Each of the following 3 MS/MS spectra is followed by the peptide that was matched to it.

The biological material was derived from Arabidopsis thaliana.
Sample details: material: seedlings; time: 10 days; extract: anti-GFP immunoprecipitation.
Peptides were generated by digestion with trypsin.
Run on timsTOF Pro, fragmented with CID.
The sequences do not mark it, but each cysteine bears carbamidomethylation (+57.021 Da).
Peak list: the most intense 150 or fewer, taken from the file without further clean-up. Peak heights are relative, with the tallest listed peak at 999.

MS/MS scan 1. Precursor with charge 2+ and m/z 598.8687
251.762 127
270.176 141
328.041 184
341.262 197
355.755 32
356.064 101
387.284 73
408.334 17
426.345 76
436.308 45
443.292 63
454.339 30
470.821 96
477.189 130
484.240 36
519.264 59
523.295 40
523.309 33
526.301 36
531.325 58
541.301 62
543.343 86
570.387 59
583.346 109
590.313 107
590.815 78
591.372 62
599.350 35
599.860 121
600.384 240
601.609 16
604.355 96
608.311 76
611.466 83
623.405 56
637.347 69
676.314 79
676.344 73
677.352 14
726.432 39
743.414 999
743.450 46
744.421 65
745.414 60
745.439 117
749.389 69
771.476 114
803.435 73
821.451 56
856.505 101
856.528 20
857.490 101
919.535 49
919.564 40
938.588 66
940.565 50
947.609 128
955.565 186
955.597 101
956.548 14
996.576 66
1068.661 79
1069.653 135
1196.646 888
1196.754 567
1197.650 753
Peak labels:
531.325  y5
743.414  y7 +PD
856.505  y8 +L
955.565  y9 +V
1068.661  y10 +L
341.262  b3 +KLV
454.339  b4 +L
526.301  y10-NH3²⁺
426.345  a4
1196.754  precursor
744.421  y7 isotope
Ranked matches:
1. KLVLPDGSVLR	98%
Modified residues: none
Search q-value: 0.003

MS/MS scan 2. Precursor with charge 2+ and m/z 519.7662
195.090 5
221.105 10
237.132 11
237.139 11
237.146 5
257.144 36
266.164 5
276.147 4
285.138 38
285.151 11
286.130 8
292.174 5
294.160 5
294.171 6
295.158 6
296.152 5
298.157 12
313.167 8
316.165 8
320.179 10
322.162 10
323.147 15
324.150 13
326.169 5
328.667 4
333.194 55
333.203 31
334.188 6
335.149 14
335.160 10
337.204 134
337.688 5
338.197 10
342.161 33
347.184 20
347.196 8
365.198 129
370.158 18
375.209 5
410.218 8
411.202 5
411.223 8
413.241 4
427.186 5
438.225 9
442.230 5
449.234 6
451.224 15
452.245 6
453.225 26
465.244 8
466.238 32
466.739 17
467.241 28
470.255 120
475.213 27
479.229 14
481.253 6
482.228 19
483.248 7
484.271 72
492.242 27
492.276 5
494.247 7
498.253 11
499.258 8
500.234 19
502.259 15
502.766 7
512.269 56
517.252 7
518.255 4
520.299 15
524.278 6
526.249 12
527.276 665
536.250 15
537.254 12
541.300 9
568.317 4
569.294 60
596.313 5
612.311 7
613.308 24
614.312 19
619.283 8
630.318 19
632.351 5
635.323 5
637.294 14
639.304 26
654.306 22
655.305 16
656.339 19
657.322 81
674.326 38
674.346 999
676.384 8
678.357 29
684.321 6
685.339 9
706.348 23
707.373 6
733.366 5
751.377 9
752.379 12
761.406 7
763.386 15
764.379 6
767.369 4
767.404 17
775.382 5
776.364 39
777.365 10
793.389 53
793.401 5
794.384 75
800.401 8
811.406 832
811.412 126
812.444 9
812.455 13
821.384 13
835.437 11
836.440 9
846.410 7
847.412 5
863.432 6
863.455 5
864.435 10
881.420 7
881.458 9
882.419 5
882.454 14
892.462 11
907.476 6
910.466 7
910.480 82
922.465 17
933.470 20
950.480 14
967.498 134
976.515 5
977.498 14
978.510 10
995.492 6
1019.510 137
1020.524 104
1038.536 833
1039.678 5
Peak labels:
333.194  y3 +GTR
470.255  y4 +H
527.276  y5 +G
674.346  y6 +F
811.406  y7 +H
910.480  y8 +V
967.498  y9 +G
365.198  b4
512.269  b5 +F
569.294  b6 +G
285.151  b6²⁺
706.348  b7 +H
864.435  b9 +GT
316.165  y3-NH3
452.245  y4-H2O
453.225  y4-NH3
656.339  y6-H2O
657.322  y6-NH3
328.667  y6-H2O²⁺
793.389  y7-H2O
794.384  y7-NH3
892.462  y8-H2O
950.480  y9-NH3
347.184  b4-H2O
276.147  b6-H2O²⁺
846.410  b9-H2O
337.204  a4
484.271  a5
541.300  a6
678.357  a7
1038.536  precursor
195.090  internal GH
237.139  internal VH
257.144  internal HF-CO
285.138  internal HF
294.160  internal GVH
342.161  internal HFG
847.412  b9-H2O isotope
Ranked matches:
1. AGVHFGHGTR	99%
Modified residues: none
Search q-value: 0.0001

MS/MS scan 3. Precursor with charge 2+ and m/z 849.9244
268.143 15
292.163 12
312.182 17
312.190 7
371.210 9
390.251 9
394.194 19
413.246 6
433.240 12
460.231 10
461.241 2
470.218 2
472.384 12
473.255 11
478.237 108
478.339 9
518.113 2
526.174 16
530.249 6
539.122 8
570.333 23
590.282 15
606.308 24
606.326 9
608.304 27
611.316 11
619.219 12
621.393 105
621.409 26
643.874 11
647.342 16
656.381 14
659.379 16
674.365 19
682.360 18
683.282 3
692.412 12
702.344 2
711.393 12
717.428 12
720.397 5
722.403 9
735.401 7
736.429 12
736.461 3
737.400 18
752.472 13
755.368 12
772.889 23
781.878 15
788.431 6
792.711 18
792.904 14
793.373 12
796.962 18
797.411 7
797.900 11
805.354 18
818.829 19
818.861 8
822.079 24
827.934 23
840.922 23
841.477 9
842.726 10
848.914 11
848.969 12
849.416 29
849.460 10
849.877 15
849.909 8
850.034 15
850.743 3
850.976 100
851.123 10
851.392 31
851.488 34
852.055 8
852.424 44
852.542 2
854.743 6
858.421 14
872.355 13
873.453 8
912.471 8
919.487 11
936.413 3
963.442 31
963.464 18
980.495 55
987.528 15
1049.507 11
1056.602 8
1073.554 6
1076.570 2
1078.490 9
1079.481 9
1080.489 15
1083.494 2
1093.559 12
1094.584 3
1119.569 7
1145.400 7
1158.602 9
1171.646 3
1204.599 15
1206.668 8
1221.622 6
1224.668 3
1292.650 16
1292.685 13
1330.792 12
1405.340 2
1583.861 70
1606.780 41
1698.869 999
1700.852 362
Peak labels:
312.182  y2 +HR
621.393  y5 +PIV
736.429  y6 +D
980.495  y8 +ED
1093.559  y9 +L
1221.622  y10 +Q
611.316  y10²⁺
1292.650  y11 +A
1583.861  y13 +YK
478.237  b4
963.442  b8
1078.490  b9 +D
963.464  y8-NH3
1204.599  y10-NH3
460.231  b4-H2O
702.344  b6-NH3
840.922  precursor-H2O²⁺
1698.869  precursor
Ranked matches:
1. DYKAQLEDDPIVHR	90%
Modified residues: none
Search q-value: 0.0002